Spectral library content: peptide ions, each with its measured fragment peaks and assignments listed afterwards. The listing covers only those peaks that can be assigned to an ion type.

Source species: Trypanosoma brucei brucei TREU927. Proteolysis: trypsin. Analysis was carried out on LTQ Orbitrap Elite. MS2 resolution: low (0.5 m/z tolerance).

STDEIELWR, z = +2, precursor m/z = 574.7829
  Peak: 565.9, Intensity: 100.0 (p-H2O 2+)
  Peak: 603.4, Intensity: 80.0 (y4)
  Peak: 361.2, Intensity: 42.0 (y2)
  Peak: 716.5, Intensity: 37.7 (y5)
  Peak: 960.7, Intensity: 36.4 (y7)
  Peak: 546.4, Intensity: 32.1 (b5)
  Peak: 433.2, Intensity: 23.2 (b4)
  Peak: 474.3, Intensity: 20.3 (y3)
  Peak: 788.4, Intensity: 15.9 (b7)
  Peak: 961.7, Intensity: 15.6 (y7 iso1)
  Peak: 604.3, Intensity: 13.1 (y4 iso1)
  Peak: 845.7, Intensity: 12.2 (y6)
  Peak: 675.4, Intensity: 10.9 (b6)
  Peak: 528.3, Intensity: 10.3 (b5-H2O)
  Peak: 717.5, Intensity: 10.2 (y5 iso1)
  Peak: 657.4, Intensity: 9.3 (b6-H2O)
  Peak: 175.1, Intensity: 9.2 (y1)
  Peak: 286.2, Intensity: 8.8 (b3-H2O)
  Peak: 480.9, Intensity: 8.7 (y7 2+)
  Peak: 189.1, Intensity: 8.0 (b2)
  Peak: 770.6, Intensity: 7.4 (b7-H2O)
  Peak: 415.2, Intensity: 5.7 (b4-H2O)
  Peak: 547.3, Intensity: 5.6 (b5 iso1)
  Peak: 846.7, Intensity: 4.6 (y6 iso1)
  Peak: 362.4, Intensity: 4.5 (y2 iso1)
Chance of being right: 99%